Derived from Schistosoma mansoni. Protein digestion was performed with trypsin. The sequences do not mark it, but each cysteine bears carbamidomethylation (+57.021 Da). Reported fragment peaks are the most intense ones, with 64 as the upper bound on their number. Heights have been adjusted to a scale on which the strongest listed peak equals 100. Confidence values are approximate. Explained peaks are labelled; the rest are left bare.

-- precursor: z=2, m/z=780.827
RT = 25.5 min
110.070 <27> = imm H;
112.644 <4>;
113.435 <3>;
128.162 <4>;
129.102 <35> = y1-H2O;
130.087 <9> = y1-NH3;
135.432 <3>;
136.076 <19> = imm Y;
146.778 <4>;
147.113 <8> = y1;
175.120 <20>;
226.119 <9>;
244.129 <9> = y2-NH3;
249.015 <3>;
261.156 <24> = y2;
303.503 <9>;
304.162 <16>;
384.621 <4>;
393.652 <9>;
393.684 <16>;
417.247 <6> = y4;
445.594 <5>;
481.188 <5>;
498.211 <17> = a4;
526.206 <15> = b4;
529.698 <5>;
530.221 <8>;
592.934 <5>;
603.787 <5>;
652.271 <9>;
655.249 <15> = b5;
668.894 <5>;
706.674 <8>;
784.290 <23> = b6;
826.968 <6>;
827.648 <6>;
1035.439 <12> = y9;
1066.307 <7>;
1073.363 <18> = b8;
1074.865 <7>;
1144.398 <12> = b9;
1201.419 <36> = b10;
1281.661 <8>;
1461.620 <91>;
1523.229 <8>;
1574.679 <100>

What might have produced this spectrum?
(-17.03)-QNYHEECEAGVNK (99%)